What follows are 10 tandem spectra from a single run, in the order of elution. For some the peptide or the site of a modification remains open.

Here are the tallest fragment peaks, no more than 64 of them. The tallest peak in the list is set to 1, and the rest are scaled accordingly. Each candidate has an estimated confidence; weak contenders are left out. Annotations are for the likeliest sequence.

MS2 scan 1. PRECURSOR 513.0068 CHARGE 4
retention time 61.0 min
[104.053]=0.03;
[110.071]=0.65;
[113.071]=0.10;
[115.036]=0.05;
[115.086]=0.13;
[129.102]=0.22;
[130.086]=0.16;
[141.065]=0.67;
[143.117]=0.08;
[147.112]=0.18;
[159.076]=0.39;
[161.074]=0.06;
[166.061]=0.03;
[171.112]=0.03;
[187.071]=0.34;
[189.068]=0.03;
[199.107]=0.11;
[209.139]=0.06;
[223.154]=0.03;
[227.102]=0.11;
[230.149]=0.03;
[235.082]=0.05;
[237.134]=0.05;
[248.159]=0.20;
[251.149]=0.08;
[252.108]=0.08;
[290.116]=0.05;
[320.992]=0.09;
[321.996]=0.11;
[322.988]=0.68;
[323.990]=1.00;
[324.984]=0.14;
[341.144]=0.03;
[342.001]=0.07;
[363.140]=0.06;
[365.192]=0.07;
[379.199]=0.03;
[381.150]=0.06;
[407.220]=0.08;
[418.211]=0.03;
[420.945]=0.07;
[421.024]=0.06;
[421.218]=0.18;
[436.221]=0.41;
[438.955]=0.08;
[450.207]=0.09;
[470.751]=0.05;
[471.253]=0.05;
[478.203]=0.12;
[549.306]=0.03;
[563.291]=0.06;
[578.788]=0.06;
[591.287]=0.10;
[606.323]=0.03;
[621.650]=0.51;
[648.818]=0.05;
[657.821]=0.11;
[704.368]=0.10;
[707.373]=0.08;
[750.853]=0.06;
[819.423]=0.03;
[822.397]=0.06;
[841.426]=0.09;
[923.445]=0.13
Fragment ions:
| m/z | ion |
|---|---|
| 147.112 | y1 |
| 248.159 | y2 |
| 379.199 | y3 |
| 436.221 | y4 |
| 549.306 | y5 |
| 606.323 | y6 |
| 707.373 | y7 |
| 822.397 | y8 |
| 923.445 | y9 |
| 621.650 | y17+++ |
| 187.071 | b2 |
| 750.853 | b14++ |
| 129.102 | y1-H2O |
| 130.086 | y1-NH3 |
| 230.149 | y2-H2O |
| 418.211 | y4-H2O |
| 159.076 | a2 |
| 290.116 | int GMT |
| 341.144 | int PEN |
| 363.140 | int ENH-H2O |
| 365.192 | int NHI |
| 381.150 | int ENH |
| 478.203 | int PENH |
| 591.287 | int PENHI |
| 704.368 | int PENHIL |
| 104.053 | imm M |
| 110.071 | imm H |
Potential peptides:
- ADPENHILHVTDTGIGMTK [confident, 99%]
Backbone bonds with an ion: 10 of 18; Source protein: BMA-ENPL-1, isoform b (bma-enpl-1, A0A1P6C609); Protein positions: 146-164

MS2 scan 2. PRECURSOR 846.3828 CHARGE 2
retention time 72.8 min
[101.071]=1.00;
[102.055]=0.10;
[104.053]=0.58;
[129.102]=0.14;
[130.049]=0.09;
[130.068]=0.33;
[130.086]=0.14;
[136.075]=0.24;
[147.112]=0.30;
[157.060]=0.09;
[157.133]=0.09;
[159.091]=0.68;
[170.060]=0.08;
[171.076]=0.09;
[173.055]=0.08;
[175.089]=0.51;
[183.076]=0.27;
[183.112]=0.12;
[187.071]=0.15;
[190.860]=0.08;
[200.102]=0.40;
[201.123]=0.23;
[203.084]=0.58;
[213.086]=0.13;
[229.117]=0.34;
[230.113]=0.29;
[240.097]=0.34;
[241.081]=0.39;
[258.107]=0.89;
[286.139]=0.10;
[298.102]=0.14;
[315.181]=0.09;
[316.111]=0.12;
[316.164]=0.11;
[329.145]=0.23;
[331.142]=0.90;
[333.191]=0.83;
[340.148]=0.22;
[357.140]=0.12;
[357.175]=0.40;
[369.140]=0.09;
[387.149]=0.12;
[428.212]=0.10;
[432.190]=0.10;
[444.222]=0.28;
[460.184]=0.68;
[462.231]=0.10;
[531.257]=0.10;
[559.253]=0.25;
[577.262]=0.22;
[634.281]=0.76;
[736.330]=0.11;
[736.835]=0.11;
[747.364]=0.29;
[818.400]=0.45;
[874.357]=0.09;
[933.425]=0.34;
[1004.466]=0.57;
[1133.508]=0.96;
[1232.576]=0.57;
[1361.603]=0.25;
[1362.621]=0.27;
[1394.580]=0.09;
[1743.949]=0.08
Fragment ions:
| m/z | ion |
|---|---|
| 147.112 | y1 |
| 333.191 | y2 |
| 462.231 | y3 |
| 577.262 | y4 |
| 634.281 | y5 |
| 747.364 | y6 |
| 818.400 | y7 |
| 933.425 | y8 |
| 1004.466 | y9 |
| 1133.508 | y10 |
| 1232.576 | y11 |
| 203.084 | b2 |
| 331.142 | b3 |
| 460.184 | b4 |
| 559.253 | b5 |
| 874.357 | b8 |
| 129.102 | y1-H2O |
| 130.086 | y1-NH3 |
| 315.181 | y2-H2O |
| 316.164 | y2-NH3 |
| 444.222 | y3-H2O |
| 736.330 | y13-H2O++ |
| 175.089 | a2 |
| 432.190 | a4 |
| 531.257 | a5 |
| 173.055 | int GD |
| 187.071 | int AD |
| 200.102 | int AQ |
| 201.123 | int EV-CO |
| 229.117 | int EV |
| 230.113 | int QE-CO |
| 240.097 | int QE-H2O |
| 258.107 | int QE |
| 286.139 | int LGD |
| 298.102 | int EAD-H2O |
| 316.111 | int EAD |
| 329.145 | int AQE |
| 357.175 | int QEV |
| 387.149 | int EADA |
| 428.212 | int AQEV |
| 101.071 | imm Q |
| 102.055 | imm E |
| 104.053 | imm M |
| 159.091 | imm W |
| 736.835 | y13-H2O++ isotope |
Potential peptides:
- MAQEVEADALGDEWK [confident, 99%]
Backbone bonds with an ion: 13 of 14; Source protein: 40S ribosomal protein S6 (Bma-rps-6, A0A5S6PAU2); Protein positions: 32-46

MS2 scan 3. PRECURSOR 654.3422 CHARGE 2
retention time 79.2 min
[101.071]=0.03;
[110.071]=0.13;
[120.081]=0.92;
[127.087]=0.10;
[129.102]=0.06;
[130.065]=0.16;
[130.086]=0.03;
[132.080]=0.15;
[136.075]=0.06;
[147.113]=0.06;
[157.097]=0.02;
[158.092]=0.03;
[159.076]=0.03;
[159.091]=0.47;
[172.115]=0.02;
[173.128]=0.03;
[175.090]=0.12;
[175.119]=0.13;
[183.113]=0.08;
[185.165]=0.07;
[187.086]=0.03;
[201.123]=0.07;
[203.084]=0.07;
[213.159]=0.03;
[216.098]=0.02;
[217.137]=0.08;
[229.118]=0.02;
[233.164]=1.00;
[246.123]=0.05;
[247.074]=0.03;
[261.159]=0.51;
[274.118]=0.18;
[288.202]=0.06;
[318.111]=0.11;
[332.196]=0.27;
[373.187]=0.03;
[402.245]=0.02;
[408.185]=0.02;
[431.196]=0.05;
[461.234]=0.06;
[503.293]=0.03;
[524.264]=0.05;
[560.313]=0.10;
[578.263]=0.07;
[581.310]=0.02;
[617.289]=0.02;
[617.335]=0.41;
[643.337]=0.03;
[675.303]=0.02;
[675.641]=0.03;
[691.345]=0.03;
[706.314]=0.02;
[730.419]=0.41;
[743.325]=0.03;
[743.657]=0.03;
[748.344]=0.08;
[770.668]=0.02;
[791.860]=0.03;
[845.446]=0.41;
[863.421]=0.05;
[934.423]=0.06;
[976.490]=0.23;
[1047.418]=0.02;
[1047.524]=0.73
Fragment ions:
| m/z | ion |
|---|---|
| 175.119 | y1 |
| 288.202 | y2 |
| 402.245 | y3 |
| 503.293 | y4 |
| 560.313 | y5 |
| 617.335 | y6 |
| 730.419 | y7 |
| 845.446 | y8 |
| 976.490 | y9 |
| 1047.524 | y10 |
| 524.264 | y10++ |
| 261.159 | b2 |
| 332.196 | b3 |
| 578.263 | b5 |
| 691.345 | b6 |
| 158.092 | y1-NH3 |
| 233.164 | a2 |
| 159.076 | int GT |
| 175.090 | int AM-CO |
| 201.123 | int DL-CO |
| 203.084 | int AM |
| 216.098 | int TN |
| 229.118 | int DL |
| 247.074 | int MD |
| 318.111 | int AMD |
| 431.196 | int IAMD |
| 120.081 | imm F |
Potential peptides:
- FIAMDLGGTNLR [confident, 99%]
Backbone bonds with an ion: 10 of 11; Source protein: Hexokinase (Bm4678, A0A0K0JFP3); Protein positions: 112-123

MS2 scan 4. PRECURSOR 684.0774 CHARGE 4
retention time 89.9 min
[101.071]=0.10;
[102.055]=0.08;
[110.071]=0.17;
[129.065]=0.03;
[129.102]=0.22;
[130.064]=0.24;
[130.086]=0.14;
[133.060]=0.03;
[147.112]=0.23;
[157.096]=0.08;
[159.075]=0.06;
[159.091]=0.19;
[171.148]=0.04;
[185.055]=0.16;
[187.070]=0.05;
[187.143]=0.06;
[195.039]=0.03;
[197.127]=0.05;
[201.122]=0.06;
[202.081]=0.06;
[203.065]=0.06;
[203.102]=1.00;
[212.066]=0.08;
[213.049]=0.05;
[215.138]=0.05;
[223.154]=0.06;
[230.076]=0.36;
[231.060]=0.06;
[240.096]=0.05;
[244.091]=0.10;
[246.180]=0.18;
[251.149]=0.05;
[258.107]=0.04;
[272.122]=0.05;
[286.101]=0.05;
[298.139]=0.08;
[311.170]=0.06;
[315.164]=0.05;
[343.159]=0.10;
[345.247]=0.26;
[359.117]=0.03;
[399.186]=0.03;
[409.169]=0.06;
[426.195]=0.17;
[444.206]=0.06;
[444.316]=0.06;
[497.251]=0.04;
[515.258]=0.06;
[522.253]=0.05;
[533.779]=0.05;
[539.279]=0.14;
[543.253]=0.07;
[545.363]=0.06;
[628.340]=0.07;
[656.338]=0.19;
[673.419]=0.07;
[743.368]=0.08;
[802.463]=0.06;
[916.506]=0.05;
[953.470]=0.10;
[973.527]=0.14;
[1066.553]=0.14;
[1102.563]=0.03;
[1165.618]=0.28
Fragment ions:
| m/z | ion |
|---|---|
| 147.112 | y1 |
| 246.180 | y2 |
| 345.247 | y3 |
| 444.316 | y4 |
| 545.363 | y5 |
| 673.419 | y6 |
| 802.463 | y7 |
| 916.506 | y8 |
| 973.527 | y9 |
| 1102.563 | y10 |
| 230.076 | b2 |
| 343.159 | b3 |
| 444.206 | b4 |
| 743.368 | b6 |
| 129.102 | y1-H2O |
| 130.086 | y1-NH3 |
| 212.066 | b2-H2O |
| 213.049 | b2-NH3 |
| 426.195 | b4-H2O |
| 539.279 | b5-H2O |
| 202.081 | a2 |
| 315.164 | a3 |
| 244.091 | int DAG |
| 272.122 | int GVD |
| 359.117 | int DDQ |
| 101.071 | imm Q |
| 102.055 | imm E |
| 159.091 | imm W |
Potential peptides:
- DNLTLWTSDAGVDDQEGNEQTVVVK [confident, 99%]
Backbone bonds with an ion: 14 of 24

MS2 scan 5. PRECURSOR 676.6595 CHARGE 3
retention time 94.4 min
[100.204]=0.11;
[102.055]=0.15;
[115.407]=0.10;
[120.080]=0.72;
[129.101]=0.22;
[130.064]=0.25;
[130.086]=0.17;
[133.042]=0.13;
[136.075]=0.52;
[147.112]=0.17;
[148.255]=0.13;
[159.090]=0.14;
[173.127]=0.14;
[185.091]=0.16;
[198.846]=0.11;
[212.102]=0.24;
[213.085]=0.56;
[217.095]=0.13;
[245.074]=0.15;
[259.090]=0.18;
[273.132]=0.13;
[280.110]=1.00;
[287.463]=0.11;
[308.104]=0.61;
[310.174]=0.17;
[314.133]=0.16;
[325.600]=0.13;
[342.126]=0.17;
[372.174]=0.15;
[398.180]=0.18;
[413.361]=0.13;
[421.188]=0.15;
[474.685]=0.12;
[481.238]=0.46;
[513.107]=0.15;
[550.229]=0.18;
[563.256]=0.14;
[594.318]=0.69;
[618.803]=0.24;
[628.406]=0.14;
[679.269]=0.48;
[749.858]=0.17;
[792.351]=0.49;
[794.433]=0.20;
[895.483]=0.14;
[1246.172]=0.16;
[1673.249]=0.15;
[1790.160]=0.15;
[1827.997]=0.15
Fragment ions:
| m/z | ion |
|---|---|
| 147.112 | y1 |
| 310.174 | y2 |
| 481.238 | y4 |
| 594.318 | y5 |
| 794.433 | y7 |
| 895.483 | y8 |
| 618.803 | y11++ |
| 308.104 | b2 |
| 421.188 | b3 |
| 550.229 | b4 |
| 679.269 | b5 |
| 792.351 | b6 |
| 129.101 | y1-H2O |
| 130.086 | y1-NH3 |
| 133.042 | a1 |
| 280.110 | a2 |
| 185.091 | int PD-CO |
| 213.085 | int PD |
| 245.074 | int DE |
| 259.090 | int EE |
| 342.126 | int PDE |
| 372.174 | int IEE |
| 102.055 | imm E |
| 120.080 | imm F |
| 136.075 | imm Y |
Potential peptides:
- C[Carbamidomethyl]FIEEIPDETTVIGNYK [confident, 99%]
Backbone bonds with an ion: 11 of 16; Source protein: Bm6940 (Bm6940, A0A0J9XZE2); Protein positions: 29-45

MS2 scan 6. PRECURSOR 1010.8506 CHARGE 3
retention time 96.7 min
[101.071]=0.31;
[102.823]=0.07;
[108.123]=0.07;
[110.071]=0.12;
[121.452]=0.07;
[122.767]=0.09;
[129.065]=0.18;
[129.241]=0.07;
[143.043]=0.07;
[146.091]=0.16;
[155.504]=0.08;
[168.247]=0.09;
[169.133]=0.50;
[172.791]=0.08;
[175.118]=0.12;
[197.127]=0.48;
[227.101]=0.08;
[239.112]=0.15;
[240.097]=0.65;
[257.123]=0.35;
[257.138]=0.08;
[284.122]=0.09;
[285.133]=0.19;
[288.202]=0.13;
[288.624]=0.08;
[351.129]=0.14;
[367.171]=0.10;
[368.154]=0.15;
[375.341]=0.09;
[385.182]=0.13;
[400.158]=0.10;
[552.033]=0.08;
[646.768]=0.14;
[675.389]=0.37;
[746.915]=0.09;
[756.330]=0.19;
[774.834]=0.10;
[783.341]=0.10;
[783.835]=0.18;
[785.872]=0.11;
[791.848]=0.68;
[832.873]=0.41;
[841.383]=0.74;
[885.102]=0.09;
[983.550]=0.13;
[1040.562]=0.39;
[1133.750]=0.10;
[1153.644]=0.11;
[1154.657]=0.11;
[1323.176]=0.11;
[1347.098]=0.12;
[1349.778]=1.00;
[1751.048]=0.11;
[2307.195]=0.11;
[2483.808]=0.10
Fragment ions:
| m/z | ion |
|---|---|
| 175.118 | y1 |
| 288.202 | y2 |
| 983.550 | y8 |
| 1040.562 | y9 |
| 1153.644 | y10 |
| 1349.778 | y12 |
| 675.389 | y12++ |
| 285.133 | b2 |
| 400.158 | b3 |
| 756.330 | b12++ |
| 791.848 | b13++ |
| 841.383 | b14++ |
| 783.341 | b13-NH3++ |
| 832.873 | b14-NH3++ |
| 257.138 | a2 |
| 169.133 | int VP-CO |
| 197.127 | int VP |
| 227.101 | int PE |
| 257.123 | int QQ |
| 284.122 | int GPE |
| 385.182 | int QQQ |
| 101.071 | imm Q |
| 110.071 | imm H |
| 1154.657 | y10 isotope |
Potential peptides:
- FHDSQQQQQQQQAVPVIGPELINELR [probable, 90%]
Backbone bonds with an ion: 10 of 25

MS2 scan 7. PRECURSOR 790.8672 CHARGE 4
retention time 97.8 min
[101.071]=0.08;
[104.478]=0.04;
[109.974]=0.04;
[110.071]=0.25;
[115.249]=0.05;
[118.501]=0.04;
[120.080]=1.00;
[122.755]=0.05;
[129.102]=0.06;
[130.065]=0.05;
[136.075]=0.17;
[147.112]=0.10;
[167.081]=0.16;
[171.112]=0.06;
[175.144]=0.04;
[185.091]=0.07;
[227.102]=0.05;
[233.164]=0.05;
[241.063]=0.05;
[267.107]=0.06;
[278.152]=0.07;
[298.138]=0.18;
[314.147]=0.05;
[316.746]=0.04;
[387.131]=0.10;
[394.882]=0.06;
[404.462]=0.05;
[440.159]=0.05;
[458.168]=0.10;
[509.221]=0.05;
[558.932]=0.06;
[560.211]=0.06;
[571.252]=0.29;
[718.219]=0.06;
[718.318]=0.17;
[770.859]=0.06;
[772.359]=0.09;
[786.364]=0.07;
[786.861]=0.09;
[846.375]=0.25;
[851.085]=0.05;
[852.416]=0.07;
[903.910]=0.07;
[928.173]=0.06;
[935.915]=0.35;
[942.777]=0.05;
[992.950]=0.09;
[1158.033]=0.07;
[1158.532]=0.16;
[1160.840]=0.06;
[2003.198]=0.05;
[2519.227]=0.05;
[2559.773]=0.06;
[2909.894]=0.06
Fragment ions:
| m/z | ion |
|---|---|
| 147.112 | y1 |
| 278.152 | y2 |
| 935.915 | y17++ |
| 1158.033 | y21++ |
| 772.359 | y21+++ |
| 387.131 | b3 |
| 458.168 | b4 |
| 571.252 | b5 |
| 718.318 | b6 |
| 846.375 | b7 |
| 129.102 | y1-H2O |
| 903.910 | y17-CH4SO++ |
| 440.159 | b4-H2O |
| 786.364 | p-H2O++++ |
| 167.081 | int PS-H2O |
| 171.112 | int LG |
| 185.091 | int PS |
| 227.102 | int PE |
| 267.107 | int HE |
| 298.138 | int PEA |
| 101.071 | imm Q |
| 110.071 | imm H |
| 120.080 | imm F |
| 136.075 | imm Y |
| 1158.532 | y21++ isotope |
Potential peptides:
- C[Carbamidomethyl]PEALFQPSFLGM[Oxidation]ESAGIHESTYNSIMK [probable, 85%]
- C[Carbamidomethyl]PEALFQPSFLGMESAGIHESTYNSIM[Oxidation]K [unlikely, 5%]
The fragments leave the site open.
Backbone bonds with an ion: 8 of 27

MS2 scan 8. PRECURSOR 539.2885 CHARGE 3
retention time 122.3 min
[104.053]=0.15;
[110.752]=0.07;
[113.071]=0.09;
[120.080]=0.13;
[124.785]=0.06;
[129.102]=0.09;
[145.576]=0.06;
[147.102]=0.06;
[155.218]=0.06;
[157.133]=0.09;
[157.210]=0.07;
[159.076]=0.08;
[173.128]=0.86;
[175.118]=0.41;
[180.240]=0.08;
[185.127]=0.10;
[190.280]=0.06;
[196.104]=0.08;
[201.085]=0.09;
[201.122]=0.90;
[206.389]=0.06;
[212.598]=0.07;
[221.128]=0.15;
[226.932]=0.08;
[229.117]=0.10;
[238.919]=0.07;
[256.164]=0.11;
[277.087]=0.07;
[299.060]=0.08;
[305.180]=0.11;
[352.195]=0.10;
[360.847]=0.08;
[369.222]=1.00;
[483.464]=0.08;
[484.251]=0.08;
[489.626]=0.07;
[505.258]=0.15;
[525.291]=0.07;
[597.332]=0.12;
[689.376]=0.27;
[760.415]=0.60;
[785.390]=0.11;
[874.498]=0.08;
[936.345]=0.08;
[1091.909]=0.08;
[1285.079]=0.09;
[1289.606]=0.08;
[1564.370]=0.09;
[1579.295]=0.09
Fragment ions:
| m/z | ion |
|---|---|
| 175.118 | y1 |
| 369.222 | y3 |
| 484.251 | y4 |
| 597.332 | y5 |
| 785.390 | y7 |
| 229.117 | b2 |
| 352.195 | y3-NH3 |
| 201.122 | a2 |
| 256.164 | int VGV |
| 104.053 | imm M |
| 120.080 | imm F |
Potential peptides:
- DITFVGVVGMLDPPR [likely, 75%]
- DLTFVGVVGMLDPPR [unlikely, 15%]
The I/L forms fit the peaks equally well.
Looks chimeric with: SLSALGNVIAALAEGTK [z=3] - y3 305.180, y5 505.258, y7 689.376, y8 760.415

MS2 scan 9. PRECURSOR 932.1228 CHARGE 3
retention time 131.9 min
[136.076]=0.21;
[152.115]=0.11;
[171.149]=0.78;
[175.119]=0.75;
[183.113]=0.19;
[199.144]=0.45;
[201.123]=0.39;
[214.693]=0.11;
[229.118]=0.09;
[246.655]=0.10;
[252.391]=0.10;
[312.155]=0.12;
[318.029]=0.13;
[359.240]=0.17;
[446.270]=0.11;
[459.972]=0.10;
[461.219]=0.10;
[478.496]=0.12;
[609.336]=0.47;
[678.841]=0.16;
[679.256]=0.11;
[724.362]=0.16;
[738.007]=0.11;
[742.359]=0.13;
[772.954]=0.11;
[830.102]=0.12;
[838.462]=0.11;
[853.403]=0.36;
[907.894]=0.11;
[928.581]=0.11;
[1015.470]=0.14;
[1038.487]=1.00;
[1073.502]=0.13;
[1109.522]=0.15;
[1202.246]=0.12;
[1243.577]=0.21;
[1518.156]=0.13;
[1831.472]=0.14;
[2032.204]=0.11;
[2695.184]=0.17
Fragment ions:
| m/z | ion |
|---|---|
| 175.119 | y1 |
| 359.240 | y3 |
| 446.270 | y4 |
| 609.336 | y5 |
| 724.362 | y6 |
| 853.403 | y7 |
| 1038.487 | y9 |
| 1109.522 | y10 |
| 199.144 | b2 |
| 742.359 | b7 |
| 1015.470 | b9 |
| 1243.577 | b11 |
| 171.149 | a2 |
| 201.123 | int LD-CO |
| 229.118 | int LD |
| 136.076 | imm Y |
Potential peptides:
- VVLDGEEC[Carbamidomethyl]LIDILDTAGQEDYSAIR [confident, 99%]
Backbone bonds with an ion: 12 of 24; Source protein: small monomeric GTPase (Bma-ral-1, A0A7I4KLU1); Protein positions: 134-158

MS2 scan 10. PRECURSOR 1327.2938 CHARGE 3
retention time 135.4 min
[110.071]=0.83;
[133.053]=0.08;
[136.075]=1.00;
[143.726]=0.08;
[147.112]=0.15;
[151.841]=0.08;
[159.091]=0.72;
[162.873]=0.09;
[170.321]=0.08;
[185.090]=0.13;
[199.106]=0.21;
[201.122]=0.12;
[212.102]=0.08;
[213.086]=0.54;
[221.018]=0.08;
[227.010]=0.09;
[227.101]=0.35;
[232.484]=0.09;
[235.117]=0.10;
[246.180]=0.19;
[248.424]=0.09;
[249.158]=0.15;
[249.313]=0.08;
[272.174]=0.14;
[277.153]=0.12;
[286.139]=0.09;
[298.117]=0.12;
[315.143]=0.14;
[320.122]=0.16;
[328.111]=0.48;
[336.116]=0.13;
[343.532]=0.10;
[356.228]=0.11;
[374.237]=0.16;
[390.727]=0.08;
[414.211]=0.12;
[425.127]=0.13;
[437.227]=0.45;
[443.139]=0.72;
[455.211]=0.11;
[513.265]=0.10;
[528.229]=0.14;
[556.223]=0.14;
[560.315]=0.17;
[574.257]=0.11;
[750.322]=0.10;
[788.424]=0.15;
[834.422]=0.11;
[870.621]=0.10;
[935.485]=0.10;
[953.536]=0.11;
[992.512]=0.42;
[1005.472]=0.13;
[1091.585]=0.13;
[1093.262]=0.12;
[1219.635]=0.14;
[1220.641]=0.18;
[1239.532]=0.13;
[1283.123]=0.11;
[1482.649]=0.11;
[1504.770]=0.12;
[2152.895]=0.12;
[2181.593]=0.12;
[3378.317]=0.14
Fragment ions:
| m/z | ion |
|---|---|
| 147.112 | y1 |
| 246.180 | y2 |
| 374.237 | y3 |
| 560.315 | y4 |
| 788.424 | y6 |
| 935.485 | y7 |
| 992.512 | y8 |
| 1091.585 | y9 |
| 1219.635 | y11 |
| 1504.770 | y14 |
| 834.422 | y15++ |
| 437.227 | b3 |
| 1005.472 | b8 |
| 356.228 | y3-H2O |
| 272.174 | a2 |
| 185.090 | int PD-CO |
| 199.106 | int TP |
| 212.102 | int NP |
| 213.086 | int PD |
| 227.101 | int PE |
| 235.117 | int HP |
| 249.158 | int LY-CO |
| 277.153 | int LY |
| 286.139 | int GDI |
| 315.143 | int WQ |
| 320.122 | int GFD |
| 328.111 | int PDD |
| 336.116 | int YGD |
| 414.211 | int WQV |
| 443.139 | int PDDD |
| 455.211 | int PEID |
| 556.223 | int PDDDL |
| 110.071 | imm H |
| 136.075 | imm Y |
| 159.091 | imm W |
| 1220.641 | y11 isotope |
Potential peptides:
- WIHPEIDNPDYTPDDDLYLYGDIGAVGFDLWQVK [probable, 90%]
Backbone bonds with an ion: 13 of 33

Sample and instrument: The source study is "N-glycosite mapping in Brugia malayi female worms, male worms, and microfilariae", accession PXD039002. Species sampled: Brugia malayi. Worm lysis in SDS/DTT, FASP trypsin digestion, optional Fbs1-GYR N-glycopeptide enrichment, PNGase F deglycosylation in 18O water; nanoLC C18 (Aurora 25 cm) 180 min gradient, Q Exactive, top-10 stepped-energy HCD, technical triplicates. Sample conditions: material: whole worms; time: adult female; treatment: PNGase F deglycosylation in 18O water; extract: total tryptic peptides (no enrichment). Enzyme: trypsin. Data were collected with HCD fragmentation on Q Exactive.